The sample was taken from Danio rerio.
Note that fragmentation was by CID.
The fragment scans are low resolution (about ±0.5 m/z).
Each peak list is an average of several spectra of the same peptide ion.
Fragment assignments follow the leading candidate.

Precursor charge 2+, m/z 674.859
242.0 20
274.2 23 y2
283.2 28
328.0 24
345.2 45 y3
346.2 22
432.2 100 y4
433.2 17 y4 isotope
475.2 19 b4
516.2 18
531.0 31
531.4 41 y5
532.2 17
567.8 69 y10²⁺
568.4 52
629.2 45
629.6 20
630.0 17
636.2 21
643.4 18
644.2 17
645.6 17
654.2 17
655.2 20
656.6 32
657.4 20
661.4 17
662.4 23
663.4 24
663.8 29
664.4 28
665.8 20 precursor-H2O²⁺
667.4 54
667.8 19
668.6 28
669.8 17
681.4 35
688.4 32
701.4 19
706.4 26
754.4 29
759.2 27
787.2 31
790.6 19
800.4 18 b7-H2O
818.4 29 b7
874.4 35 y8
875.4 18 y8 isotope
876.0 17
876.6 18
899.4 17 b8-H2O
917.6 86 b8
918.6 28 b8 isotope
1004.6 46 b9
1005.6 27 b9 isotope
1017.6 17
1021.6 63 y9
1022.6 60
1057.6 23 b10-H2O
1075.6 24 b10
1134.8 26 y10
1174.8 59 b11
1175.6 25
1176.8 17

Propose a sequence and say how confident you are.
DVIFDDIVSAVR 99%

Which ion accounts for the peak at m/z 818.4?
The ion observed at m/z 818.4 is b7. It represents the first 7 residues (DVIFDDI), charge 1+.

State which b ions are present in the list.
b4, b7, b8, b9, b10 and b11.

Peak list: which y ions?
y2, y3, y4, y5, y8, y9 and y10.

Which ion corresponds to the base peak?
Peak m/z 432.2 -> y4: the last 4 residues (SAVR), charge 1+.